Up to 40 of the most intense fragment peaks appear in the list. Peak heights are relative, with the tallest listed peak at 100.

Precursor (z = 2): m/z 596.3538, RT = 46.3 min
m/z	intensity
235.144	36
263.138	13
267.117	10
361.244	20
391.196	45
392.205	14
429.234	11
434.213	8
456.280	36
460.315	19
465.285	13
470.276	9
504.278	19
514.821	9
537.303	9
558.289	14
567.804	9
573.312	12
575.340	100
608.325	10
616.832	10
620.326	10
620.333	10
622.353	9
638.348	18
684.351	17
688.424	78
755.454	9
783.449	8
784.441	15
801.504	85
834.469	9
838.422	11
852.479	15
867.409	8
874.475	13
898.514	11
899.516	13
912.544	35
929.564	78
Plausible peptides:
* YVQLLN[Deamidated]VTLK: 99%
PTMs: deamidation on N6
Molecular formula: C56H94N12O16
Theoretical neutral mass: 1190.6911 Da
Mass error: +1.7 ppm
Matched intensity: 68%
Bonds covered: 7 of 9
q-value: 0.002
Order taken from the database: T8-K10
Ion assignments: {"a2": 235.144, "b2": 263.138, "y3": 361.244, "b3": 391.196, "int(LN[Deamidated]VT)": 429.234, "y8-H2O(2+)": 456.280, "y4": 460.315, "y8(2+)": 465.285, "b4": 504.278, "y9(2+)": 514.821, "y5": 575.340, "y6": 688.424, "y7": 801.504, "y8-NH3": 912.544, "y8": 929.564}

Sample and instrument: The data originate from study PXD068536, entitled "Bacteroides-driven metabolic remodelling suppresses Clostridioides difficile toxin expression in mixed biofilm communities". Material from Phocaeicola dorei CL02T00C15 was analysed. Recorded for this sample: strain: CL02T00C15; medium: SAB+ broth. Enzyme: trypsin. Spectrometer: timsTOF Pro.